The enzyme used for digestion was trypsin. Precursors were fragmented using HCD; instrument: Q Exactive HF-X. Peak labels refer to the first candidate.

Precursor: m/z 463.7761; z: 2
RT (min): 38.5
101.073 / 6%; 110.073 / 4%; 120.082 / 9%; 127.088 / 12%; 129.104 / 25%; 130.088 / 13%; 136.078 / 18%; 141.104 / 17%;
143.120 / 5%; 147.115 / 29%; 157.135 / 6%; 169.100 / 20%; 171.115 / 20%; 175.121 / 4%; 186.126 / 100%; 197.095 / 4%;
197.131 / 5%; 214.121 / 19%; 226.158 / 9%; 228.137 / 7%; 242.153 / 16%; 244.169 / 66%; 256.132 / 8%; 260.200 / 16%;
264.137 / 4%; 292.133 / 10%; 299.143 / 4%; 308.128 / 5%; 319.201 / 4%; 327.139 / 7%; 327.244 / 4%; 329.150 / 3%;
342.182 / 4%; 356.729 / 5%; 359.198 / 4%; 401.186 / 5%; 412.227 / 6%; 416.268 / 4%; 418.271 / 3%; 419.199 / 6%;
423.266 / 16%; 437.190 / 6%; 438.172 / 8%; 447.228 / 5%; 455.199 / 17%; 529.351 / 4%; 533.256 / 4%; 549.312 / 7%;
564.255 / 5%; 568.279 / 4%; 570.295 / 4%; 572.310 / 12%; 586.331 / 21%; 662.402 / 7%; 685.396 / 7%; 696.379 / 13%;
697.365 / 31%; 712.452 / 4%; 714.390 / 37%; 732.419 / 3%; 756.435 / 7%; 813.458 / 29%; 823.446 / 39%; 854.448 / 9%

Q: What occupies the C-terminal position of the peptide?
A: Lysine, i.e. K.

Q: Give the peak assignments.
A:
y1: 147.115
y2: 244.169
y3: 359.198
y5: 572.310
y6: 685.396
y7: 756.435
y8: 813.458
b2: 171.115
b3: 242.153
y1-H2O: 129.104
y1-NH3: 130.088
y2-H2O: 226.158
a2: 143.120
NVD internal: 329.150

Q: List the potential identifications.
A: LGAINVDPK
Confidence: 99%
Looks chimeric with: NVQYYLK (2+, m/z 464.25): b2 214.121, y2 260.200, b3 342.182, y3 423.266, y4 586.331, y5 714.390